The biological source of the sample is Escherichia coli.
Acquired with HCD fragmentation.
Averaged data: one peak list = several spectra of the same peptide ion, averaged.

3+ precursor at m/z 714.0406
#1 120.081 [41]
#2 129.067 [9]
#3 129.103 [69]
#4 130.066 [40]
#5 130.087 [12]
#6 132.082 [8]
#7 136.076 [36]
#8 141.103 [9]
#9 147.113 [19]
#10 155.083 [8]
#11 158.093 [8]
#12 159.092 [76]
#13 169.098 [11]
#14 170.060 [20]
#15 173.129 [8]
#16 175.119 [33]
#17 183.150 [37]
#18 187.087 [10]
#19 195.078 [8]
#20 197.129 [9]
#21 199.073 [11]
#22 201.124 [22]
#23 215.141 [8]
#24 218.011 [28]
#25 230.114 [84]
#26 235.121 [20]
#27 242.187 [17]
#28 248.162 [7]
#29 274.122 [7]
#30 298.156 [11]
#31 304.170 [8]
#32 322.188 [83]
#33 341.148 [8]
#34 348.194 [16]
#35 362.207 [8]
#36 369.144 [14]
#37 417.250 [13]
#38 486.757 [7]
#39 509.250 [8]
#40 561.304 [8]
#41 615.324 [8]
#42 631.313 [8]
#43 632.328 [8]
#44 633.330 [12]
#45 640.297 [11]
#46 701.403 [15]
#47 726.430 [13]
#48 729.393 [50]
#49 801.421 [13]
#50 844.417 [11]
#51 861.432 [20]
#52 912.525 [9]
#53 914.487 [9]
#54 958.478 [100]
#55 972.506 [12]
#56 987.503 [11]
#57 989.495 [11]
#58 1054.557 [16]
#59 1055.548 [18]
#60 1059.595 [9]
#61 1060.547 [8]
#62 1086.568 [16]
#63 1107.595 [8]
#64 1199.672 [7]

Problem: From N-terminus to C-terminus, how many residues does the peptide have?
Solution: The peptide has 19 residues.

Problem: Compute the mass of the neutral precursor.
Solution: Take the m/z, subtract 1.00728, multiply what remains by 3, and you get 2139.100 Da.

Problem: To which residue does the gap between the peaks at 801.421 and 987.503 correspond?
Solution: The residue mass of tryptophan (W) is 186.079, which matches the gap of 186.082.

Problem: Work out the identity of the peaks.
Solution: 147.11 y1 +K; 248.16 y2 +T; 362.21 y3 +N; 561.30 y5 +AQ; 729.39 y7 +PA; 844.42 y8 +D; 1054.56 y10 +PL; 633.33 b5; 801.42 b7 +PA; 987.50 b8 +W; 1086.57 b9 +V; 129.10 y1-H2O; 130.09 y1-NH3; 615.32 b5-H2O; 120.08 Imm-F; 159.09 Imm-W; 1055.55 y10 isotope

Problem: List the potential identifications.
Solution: FDKEIPAWVPLDPAAQNTK (prob. 99%)

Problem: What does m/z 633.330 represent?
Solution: You are looking at b5 at m/z 633.330, which corresponds to the first 5 residues (FDKEI), charge 1+.

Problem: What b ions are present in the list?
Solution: b5, b7, b8 and b9.